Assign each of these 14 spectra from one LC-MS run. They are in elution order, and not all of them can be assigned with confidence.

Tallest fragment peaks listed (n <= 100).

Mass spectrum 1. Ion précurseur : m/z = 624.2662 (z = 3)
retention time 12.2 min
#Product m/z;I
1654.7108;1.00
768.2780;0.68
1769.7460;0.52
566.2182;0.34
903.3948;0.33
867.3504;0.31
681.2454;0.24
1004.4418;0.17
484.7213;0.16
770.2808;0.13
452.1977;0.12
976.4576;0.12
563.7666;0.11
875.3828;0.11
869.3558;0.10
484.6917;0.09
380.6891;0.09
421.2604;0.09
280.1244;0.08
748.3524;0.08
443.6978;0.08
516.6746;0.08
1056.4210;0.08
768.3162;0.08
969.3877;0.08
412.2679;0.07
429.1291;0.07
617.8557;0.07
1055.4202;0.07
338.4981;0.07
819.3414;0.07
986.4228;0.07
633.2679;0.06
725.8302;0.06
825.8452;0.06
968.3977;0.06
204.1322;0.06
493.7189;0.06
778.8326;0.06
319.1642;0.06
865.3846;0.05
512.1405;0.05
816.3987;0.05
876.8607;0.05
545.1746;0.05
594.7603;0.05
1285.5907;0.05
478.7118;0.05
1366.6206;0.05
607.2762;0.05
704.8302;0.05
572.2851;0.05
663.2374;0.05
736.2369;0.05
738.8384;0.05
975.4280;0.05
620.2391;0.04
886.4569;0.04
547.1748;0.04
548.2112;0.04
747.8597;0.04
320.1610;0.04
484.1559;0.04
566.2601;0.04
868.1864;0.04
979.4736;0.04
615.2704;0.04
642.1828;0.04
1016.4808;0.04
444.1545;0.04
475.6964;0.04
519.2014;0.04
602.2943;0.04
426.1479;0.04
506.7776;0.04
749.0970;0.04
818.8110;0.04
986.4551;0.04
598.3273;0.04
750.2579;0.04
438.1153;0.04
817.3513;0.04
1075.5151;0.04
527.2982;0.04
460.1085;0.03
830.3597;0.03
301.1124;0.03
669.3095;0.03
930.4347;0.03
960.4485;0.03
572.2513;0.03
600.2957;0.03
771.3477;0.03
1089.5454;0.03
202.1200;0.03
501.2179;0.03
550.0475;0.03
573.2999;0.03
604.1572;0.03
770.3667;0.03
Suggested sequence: TDC[Carbamidomethyl]SRPVSTVSDSC[Carbamidomethyl]DGK (near certain)
Fragment ions: y2 at 204.1322; y3 at 319.1642; b8-NH3^2 at 443.6978; b8^2 at 452.1977; y9-H2O^2 at 475.6964; b9-H2O^2 at 493.7189; int. C[Carbamidomethyl]SRP at 501.2179; y5-H2O at 548.2112; y5 at 566.2182; b5 at 620.2391; y6-H2O at 663.2374; y6 at 681.2454; y14-H2O^2 at 738.8384; y14^2 at 747.8597; y7-H2O at 750.2579; y7 at 768.2780; b14-NH3^2 at 768.3162; y15-NH3^2 at 819.3414; y8 at 867.3504; y16-NH3^2 at 876.8607; b8 at 903.3948; y9 at 968.3977; b9-H2O at 986.4228; b9 at 1004.4418; y10 at 1055.4202; y10 M+1 at 1056.4210; y15 at 1654.7108; y16 at 1769.7460

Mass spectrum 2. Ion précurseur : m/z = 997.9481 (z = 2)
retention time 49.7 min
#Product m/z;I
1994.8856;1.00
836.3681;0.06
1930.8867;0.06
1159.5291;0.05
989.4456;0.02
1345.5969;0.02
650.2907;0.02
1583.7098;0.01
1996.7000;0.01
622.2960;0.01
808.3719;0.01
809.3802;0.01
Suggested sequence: TYFTHWPDM[Oxidation]SPGSEPVK (toss-up)
Fragment ions: a5 at 622.2960; b5 at 650.2907; a6 at 808.3719; a6 M+1 at 809.3802; b6 at 836.3681; y11 at 1159.5291; y12 at 1345.5969; y14 at 1583.7098; precursor at 1994.8856

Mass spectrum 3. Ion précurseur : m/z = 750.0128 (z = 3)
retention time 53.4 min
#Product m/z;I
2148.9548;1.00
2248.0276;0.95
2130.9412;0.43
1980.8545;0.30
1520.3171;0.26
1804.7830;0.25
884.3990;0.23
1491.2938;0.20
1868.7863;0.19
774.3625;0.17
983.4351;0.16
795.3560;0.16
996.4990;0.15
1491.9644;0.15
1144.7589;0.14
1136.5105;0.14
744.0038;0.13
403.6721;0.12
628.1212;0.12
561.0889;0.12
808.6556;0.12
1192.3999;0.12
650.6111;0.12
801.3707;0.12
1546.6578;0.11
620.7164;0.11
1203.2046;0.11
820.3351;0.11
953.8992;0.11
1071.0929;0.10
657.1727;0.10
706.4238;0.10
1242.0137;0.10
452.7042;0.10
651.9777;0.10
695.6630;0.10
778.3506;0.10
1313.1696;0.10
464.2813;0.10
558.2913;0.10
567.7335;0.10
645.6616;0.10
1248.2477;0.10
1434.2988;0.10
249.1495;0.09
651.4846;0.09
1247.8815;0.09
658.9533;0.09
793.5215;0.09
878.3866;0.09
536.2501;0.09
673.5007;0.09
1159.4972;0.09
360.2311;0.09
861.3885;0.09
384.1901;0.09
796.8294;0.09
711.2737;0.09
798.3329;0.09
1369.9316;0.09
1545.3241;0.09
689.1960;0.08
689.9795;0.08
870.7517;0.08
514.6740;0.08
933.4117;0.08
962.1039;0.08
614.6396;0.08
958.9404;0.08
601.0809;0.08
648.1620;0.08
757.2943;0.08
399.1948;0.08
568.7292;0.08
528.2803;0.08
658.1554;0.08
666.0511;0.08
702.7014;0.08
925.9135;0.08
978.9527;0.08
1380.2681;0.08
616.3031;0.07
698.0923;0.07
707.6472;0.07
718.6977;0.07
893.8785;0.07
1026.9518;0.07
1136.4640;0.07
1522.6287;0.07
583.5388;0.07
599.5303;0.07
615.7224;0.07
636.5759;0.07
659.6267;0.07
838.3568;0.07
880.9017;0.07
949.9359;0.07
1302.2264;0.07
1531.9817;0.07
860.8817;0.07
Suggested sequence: VPAIM[Oxidation]MNMDDVLQTHHDHK (very likely)
Fragment ions: y3 at 399.1948; b5-CH4SO at 464.2813; b5 at 528.2803; y4 at 536.2501; precursor-H2O^3 at 744.0038; y6 at 774.3625; y13^2 at 795.3560; y14^2 at 860.8817; y14^2 M+1 at 861.3885; y7-H2O at 884.3990; y16 at 1980.8545; y18-H2O at 2130.9412; y18 at 2148.9548; precursor at 2248.0276

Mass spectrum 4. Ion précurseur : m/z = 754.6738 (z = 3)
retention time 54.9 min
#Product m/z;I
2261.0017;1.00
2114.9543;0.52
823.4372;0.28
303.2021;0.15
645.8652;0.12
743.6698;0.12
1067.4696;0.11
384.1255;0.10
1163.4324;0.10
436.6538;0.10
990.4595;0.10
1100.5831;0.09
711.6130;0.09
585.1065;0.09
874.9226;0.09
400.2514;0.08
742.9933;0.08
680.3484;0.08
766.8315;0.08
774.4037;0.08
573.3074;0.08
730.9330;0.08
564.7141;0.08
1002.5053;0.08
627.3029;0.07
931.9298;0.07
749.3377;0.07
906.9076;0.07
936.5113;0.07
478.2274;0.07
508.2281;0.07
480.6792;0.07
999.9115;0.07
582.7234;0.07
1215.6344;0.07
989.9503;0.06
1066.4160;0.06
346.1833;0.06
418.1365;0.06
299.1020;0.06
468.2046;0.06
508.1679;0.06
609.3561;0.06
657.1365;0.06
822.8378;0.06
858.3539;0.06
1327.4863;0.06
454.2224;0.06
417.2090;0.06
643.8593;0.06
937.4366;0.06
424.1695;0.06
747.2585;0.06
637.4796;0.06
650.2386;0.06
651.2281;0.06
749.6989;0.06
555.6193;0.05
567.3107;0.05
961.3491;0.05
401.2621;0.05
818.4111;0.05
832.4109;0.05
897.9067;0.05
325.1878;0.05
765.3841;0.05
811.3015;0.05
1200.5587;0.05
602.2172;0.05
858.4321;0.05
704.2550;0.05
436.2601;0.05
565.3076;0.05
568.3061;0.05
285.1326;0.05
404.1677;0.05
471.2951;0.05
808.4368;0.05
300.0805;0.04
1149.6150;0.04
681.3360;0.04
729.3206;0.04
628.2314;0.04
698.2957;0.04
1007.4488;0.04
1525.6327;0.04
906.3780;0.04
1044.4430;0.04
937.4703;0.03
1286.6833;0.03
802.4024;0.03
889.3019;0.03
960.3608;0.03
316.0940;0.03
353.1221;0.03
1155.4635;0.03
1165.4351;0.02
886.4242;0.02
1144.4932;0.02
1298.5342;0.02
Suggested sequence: FHDDSMSSAANYISQHAPGVK (near certain)
Fragment ions: b2 at 285.1326; y3 at 303.2021; int. APGV at 325.1878; y4 at 400.2514; y5 at 471.2951; int. NYIS at 478.2274; b9-H2O^2 at 480.6792; b5 at 602.2172; y15^2 at 765.3841; y8 at 823.4372; b8-H2O at 889.3019; y18^2 at 931.9298; y9 at 936.5113; b9-H2O at 960.3608; b19-H2O^2 at 999.9115; b11 at 1163.4324; y20 at 2114.9543

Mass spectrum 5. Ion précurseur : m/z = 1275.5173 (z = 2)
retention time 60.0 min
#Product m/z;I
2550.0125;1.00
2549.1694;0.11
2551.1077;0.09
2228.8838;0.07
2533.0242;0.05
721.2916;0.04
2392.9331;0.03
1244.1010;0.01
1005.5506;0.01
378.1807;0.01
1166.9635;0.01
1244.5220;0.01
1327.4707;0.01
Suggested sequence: ASYPELTSDM[Oxidation]LC[Carbamidomethyl]AGDMAGGNDAC[Carbamidomethyl]K (long shot) or ASYPELTSDMLC[Carbamidomethyl]AGDM[Oxidation]AGGNDAC[Carbamidomethyl]K (long shot)
Fragment ions (first sequence): y3 at 378.1807; y7 at 721.2916; y21 at 2228.8838; precursor at 2550.0125

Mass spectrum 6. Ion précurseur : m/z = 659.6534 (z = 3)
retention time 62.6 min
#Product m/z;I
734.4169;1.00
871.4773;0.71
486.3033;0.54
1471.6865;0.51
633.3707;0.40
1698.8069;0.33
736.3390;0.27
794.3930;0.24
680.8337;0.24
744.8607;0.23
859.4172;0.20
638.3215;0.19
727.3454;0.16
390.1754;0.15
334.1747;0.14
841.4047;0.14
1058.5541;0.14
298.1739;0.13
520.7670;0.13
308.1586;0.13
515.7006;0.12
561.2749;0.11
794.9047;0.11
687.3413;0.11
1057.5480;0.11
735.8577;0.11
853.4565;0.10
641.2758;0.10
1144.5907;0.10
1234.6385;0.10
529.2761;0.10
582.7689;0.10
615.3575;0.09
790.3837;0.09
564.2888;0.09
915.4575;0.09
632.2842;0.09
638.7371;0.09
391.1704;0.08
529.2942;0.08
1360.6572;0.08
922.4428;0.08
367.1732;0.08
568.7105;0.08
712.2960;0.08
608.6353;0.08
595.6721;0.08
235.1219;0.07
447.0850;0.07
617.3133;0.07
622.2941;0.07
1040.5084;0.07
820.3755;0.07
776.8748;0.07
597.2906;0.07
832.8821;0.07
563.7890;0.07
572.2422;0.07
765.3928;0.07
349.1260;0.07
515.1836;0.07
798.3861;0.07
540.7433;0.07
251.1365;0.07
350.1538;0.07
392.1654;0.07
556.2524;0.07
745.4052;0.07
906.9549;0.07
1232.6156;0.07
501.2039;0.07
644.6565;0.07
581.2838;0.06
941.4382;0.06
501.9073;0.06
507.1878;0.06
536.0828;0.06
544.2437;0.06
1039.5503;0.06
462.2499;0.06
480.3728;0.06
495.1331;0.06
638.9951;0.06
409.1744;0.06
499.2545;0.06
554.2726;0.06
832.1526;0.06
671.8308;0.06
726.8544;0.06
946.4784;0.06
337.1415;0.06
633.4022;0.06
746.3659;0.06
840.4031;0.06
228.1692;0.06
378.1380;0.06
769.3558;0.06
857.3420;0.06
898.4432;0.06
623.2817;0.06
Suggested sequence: M[Oxidation]LEVQESSWHTFPITR (near certain)
Fragment ions: y4 at 486.3033; y8-NH3^2 at 520.7670; y8^2 at 529.2761; y9-H2O^2 at 563.7890; y9-NH3^2 at 564.2888; y5-H2O at 615.3575; y5 at 633.3707; precursor-CH4SO^3 at 638.3215; y11-H2O^2 at 671.8308; y11^2 at 680.8337; y6 at 734.4169; y12-H2O^2 at 735.8577; y12-NH3^2 at 736.3390; y12^2 at 744.8607; y13^2 at 794.3930; y7-H2O at 853.4565; y7 at 871.4773; y15-NH3^2 at 906.9549; y15^2 at 915.4575; y8-H2O at 1039.5503; y8 at 1057.5480; y8 M+1 at 1058.5541; y9 at 1144.5907; y11 at 1360.6572; y12-NH3 at 1471.6865; y14-H2O at 1698.8069

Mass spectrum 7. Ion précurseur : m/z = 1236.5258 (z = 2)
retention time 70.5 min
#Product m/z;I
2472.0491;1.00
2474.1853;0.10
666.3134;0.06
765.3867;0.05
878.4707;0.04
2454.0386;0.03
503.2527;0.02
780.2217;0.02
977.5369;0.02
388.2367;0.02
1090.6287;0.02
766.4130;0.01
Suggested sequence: TC[Carbamidomethyl]DGC[Carbamidomethyl]GEQGMNGDLVIVYDVNR (very likely)
Fragment ions: y3 at 388.2367; y4 at 503.2527; y5 at 666.3134; y6 at 765.3867; b7 at 780.2217; y7 at 878.4707; y8 at 977.5369; y9 at 1090.6287; precursor at 2472.0491

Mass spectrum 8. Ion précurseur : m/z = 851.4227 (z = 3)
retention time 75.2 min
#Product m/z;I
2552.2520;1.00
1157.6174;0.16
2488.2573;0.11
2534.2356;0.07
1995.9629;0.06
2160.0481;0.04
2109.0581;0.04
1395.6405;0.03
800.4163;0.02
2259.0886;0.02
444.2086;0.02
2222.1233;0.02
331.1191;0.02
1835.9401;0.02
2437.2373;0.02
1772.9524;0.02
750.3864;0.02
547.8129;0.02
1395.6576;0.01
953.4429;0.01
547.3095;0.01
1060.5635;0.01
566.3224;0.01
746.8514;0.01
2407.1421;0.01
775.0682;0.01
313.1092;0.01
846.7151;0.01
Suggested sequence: DNTLIC[Carbamidomethyl]HVTGFHPPDITIQVM[Oxidation]K (very likely)
Fragment ions: b3-H2O at 313.1092; b3 at 331.1191; b4 at 444.2086; b13^2 at 746.8514; y20^3 at 775.0682; y14^2 at 800.4163; b8 at 953.4429; y9 at 1060.5635; y10 at 1157.6174; b12 at 1395.6405; y16 at 1835.9401; y17 at 1995.9629; y18 at 2109.0581; b19 at 2160.0481; y19 at 2222.1233; b20 at 2259.0886; y21 at 2437.2373; precursor at 2552.2520

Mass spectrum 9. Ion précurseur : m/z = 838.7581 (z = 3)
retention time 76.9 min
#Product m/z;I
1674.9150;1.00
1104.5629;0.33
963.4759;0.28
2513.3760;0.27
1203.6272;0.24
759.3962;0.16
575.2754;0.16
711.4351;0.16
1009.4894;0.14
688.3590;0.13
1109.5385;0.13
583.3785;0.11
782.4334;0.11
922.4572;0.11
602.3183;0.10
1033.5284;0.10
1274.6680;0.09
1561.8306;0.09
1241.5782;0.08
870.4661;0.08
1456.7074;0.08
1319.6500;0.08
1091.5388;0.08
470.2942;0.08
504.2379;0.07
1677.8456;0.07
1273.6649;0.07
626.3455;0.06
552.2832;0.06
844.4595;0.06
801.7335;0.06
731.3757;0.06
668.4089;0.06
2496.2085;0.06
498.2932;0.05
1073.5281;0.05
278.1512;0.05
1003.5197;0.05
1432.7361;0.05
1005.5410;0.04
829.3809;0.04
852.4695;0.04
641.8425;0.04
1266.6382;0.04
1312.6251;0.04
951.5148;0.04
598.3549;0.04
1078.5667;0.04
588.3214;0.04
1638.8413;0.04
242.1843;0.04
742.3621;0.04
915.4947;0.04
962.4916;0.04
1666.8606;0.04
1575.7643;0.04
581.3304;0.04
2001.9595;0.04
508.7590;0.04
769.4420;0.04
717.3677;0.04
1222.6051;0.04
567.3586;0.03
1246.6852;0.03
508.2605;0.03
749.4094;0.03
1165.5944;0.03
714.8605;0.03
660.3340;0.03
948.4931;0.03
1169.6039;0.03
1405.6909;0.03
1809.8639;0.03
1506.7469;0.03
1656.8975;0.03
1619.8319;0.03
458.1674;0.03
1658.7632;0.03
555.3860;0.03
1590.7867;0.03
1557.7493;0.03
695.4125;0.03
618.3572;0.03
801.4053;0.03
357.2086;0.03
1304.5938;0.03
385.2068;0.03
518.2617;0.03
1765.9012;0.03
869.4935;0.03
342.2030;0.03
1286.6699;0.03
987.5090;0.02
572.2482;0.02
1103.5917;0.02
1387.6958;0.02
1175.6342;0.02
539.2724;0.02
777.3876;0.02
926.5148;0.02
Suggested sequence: RLPSLTNSYAVAMTSYALANENK (near certain)
Fragment ions: y4 at 504.2379; b9-NH3^2 at 508.2605; b9-NH3^2 M+1 at 508.7590; b5 at 567.3586; y5 at 575.2754; b6 at 668.4089; y6 at 688.3590; y7-NH3 at 742.3621; y7 at 759.3962; y8 at 922.4572; y9 at 1009.4894; y11 at 1241.5782; y12 at 1312.6251; b13-NH3 at 1387.6958; b15-NH3 at 1575.7643; b17-NH3 at 1809.8639

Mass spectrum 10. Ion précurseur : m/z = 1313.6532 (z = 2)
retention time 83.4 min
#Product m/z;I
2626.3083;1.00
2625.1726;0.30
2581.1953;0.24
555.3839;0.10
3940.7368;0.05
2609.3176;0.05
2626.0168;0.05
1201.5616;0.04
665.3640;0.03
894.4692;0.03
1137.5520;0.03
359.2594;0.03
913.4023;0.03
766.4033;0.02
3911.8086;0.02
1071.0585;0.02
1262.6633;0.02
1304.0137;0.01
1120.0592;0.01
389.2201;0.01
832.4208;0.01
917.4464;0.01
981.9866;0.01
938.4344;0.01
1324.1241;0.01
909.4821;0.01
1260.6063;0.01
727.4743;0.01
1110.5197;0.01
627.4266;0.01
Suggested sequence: LFQYITGANEGGIQM[Oxidation]EMTAPVLVK (toss-up) or LFQYITGANEGGIQMEM[Oxidation]TAPVLVK (toss-up)
Fragment ions (first sequence): y3 at 359.2594; b3 at 389.2201; y5 at 555.3839; b5 at 665.3640; y7 at 727.4743; b6 at 766.4033; b8 at 894.4692; b10 at 1137.5520; y11 at 1262.6633; precursor at 2626.3083

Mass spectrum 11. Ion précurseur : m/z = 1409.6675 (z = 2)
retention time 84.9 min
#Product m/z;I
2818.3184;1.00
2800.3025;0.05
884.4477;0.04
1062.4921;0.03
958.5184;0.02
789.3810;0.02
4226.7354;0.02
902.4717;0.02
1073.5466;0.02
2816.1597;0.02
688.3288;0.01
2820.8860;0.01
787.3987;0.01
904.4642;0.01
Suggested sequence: TNLEMVTIC[Carbamidomethyl]PDC[Carbamidomethyl]PTLDPLNSTEGLK (very likely)
Fragment ions: b6 at 688.3288; b7 at 789.3810; b8-H2O at 884.4477; b8 at 902.4717; y9 at 958.5184; b9 at 1062.4921; y10 at 1073.5466; precursor at 2818.3184

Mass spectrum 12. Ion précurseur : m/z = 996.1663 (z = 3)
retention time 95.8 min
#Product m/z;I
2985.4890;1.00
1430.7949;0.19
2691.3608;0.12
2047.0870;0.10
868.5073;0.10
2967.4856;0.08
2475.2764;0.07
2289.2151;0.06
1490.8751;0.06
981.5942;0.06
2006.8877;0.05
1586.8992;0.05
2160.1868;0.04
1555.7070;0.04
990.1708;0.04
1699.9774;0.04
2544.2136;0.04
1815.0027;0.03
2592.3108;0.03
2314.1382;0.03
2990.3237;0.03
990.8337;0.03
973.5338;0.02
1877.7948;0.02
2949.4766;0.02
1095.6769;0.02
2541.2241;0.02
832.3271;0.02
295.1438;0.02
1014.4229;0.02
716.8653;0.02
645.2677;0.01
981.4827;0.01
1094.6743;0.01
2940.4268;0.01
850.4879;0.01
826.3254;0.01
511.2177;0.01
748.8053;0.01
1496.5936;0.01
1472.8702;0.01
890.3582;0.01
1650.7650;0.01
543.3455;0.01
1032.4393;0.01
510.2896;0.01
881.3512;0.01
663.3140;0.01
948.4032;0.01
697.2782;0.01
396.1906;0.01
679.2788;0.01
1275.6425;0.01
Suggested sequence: DAETQTDASISM[Oxidation]ETPEGIILPLDPVSLK (very likely)
Fragment ions: y5 at 543.3455; b8 at 832.3271; y8 at 868.5073; y9 at 981.5942; b10-H2O at 1014.4229; b10 at 1032.4393; y10 at 1094.6743; y14-H2O at 1472.8702; y14 at 1490.8751; b14 at 1496.5936
Probable second peptide in the scan: FFTDGEELTMDLRPPPPGPLSEILWK, charge 3, m/z 995.83; its peaks: b2 at 295.1438; b3 at 396.1906; b4 at 511.2177; b6 at 697.2782; b7 at 826.3254; y13 at 1430.7949; b13 at 1555.7070; y14 at 1586.8992; y15 at 1699.9774; y16 at 1815.0027; y18 at 2047.0870; y19 at 2160.1868; y20 at 2289.2151; y22 at 2475.2764; y24 at 2691.3608

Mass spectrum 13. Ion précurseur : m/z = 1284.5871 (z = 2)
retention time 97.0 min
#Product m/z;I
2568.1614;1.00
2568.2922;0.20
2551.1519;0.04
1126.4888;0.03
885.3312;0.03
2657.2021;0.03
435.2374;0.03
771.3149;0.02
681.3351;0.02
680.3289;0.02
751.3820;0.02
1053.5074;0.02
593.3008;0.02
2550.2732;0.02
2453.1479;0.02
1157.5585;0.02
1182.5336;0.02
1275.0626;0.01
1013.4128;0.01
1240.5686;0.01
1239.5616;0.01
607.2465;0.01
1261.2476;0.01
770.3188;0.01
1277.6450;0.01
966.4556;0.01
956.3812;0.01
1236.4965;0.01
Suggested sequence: DGMGVFYDAGLLFESNTASGTPYR (near certain)
Fragment ions: y3 at 435.2374; y5 at 593.3008; b6 at 607.2465; y6 at 680.3289; y7 at 751.3820; b7 at 770.3188; b8 at 885.3312; b9 at 956.3812; y9 at 966.4556; b10 at 1013.4128; y10 at 1053.5074; b11 at 1126.4888; y11 at 1182.5336; b12 at 1239.5616; b12 M+1 at 1240.5686; y23 at 2453.1479; precursor at 2568.1614

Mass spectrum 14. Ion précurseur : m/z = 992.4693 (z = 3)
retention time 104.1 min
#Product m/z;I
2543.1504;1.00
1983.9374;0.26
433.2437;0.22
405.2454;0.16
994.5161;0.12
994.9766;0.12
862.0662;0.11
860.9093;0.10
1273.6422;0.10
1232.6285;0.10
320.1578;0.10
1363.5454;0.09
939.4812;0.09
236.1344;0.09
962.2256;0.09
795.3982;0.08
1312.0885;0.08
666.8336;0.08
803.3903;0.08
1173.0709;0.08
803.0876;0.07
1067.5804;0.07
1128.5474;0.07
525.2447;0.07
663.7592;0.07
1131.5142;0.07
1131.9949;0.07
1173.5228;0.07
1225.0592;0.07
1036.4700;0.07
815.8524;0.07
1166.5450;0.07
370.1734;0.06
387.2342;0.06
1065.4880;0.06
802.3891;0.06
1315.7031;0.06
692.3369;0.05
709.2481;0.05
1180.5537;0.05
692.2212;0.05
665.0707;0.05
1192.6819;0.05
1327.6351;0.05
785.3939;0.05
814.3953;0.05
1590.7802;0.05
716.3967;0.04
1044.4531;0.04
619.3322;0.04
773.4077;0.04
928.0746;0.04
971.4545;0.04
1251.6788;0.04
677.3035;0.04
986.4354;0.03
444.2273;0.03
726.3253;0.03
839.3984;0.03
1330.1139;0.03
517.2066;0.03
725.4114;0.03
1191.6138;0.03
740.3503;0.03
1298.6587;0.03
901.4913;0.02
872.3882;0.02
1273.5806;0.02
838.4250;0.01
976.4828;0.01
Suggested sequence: VGYIPSVGMAYYAEFALVETHC[Carbamidomethyl]PTGSR (very likely)
Fragment ions: b3 at 320.1578; a4 at 405.2454; b4 at 433.2437; y6 at 677.3035; b7 at 716.3967; b8 at 773.4077; y14^2 at 802.3891; y18^2 at 1036.4700; y9 at 1044.4531; y12 at 1327.6351; y23 at 2543.1504

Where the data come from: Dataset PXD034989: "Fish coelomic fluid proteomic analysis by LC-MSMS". Whole fluids stacked on NuPAGE gel and in-gel trypsin digested; HPLC fractions digested in solution. nanoLC on Aurora C18 column with 120 min (fluids) or 40 min (fractions) gradient, timsTOF Pro PASEF DDA. Protease: trypsin. The peptides were measured on timsTOF Pro.